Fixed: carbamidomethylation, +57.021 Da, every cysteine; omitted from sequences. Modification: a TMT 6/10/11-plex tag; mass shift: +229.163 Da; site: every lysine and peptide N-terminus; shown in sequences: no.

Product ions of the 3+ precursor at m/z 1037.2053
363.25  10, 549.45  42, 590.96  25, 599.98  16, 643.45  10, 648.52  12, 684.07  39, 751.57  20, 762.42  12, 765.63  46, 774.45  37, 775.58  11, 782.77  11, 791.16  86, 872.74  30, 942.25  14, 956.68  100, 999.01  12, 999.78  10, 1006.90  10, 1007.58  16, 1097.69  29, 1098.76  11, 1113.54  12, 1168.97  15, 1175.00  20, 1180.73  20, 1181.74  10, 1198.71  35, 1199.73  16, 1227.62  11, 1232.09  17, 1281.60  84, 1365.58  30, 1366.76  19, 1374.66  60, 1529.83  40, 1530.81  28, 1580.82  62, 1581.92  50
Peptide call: YHLMPIITPAYPQQNSTYNVSVSTR (confidence 99%)
Error: +1.1 ppm | Matched intensity: 88% | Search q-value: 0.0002 | Protein: Poly(A) polymerase alpha (PAPOLA, P51003) | Location: 310-334
Identified fragments:
y3: 363.25
y7: 762.42
y10: 1113.54
y11: 1227.62
y14: 1580.82
y14++: 791.16
y15++: 872.74
y17++: 956.68
y18++: 1006.90
y21++: 1168.97
b3: 643.45
b4: 774.45
b7: 1097.69
b8: 1198.71
b8++: 599.98
b10++: 684.07
b11: 1529.83
b11++: 765.63
b14++: 942.25
b15++: 999.01
b18++: 1175.00
b19++: 1232.09
b20++: 1281.60
b22++: 1374.66
b8-H2O: 1180.73
y5 or b7++: 549.45
b9++ or y6: 648.52
b4 isotope: 775.58
b7 isotope: 1098.76
b8-H2O isotope: 1181.74
b8 isotope: 1199.73
b11 isotope: 1530.81
y14 isotope: 1581.92

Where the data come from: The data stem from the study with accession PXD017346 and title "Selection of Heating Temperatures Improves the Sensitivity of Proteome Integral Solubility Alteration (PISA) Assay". Sample source (organism): Homo sapiens. Sample conditions: material: cell line lysate. Enzyme: trypsin. The measurements used Orbitrap Fusion as the mass spectrometer and CID for fragmentation. Fragment masses are of low resolution, good to about 0.5 m/z.